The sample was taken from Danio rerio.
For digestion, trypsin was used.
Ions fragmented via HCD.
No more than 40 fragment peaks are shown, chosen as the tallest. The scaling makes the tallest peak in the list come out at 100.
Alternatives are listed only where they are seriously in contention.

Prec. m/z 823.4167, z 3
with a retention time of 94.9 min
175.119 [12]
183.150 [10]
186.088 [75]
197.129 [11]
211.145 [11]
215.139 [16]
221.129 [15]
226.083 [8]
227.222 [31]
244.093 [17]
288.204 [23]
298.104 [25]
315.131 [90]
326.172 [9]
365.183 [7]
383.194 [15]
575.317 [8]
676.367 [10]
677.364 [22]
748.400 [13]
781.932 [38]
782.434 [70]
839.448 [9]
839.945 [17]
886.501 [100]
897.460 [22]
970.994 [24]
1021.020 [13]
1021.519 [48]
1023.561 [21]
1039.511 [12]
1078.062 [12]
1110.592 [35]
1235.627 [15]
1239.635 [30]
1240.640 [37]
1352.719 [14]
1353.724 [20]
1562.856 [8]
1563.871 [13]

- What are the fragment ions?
  886.501 y_8, 315.131 b_3, 186.088 b_2, 782.434 y_14++ 13C, 781.932 y_14++, 1240.640 y_11 13C, 1110.592 y_10, 1239.635 y_11, 298.104 b_3-NH3, 288.204 y_2, 677.364 int. PLLESH, 1023.561 y_9, 1353.724 y_12 13C, 244.093 int. NE, 839.945 y_15++ 13C, 215.139 int. IT, 1352.719 y_12, 1563.871 y_14 13C, 1021.020 y_18++, 175.119 y_1, 197.129 int. IT-H2O, 211.145 int. PL, 183.150 int. PL-CO, 676.367 y_6, 326.172 int. DPL, 839.448 y_15++, 226.083 int. NE-H2O, 575.317 y_5, 1562.856 y_14

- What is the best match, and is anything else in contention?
  - ANEITFDDPLLESHPLTSAEIR (prob. 0.99)

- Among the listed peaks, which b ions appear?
  b2 and b3.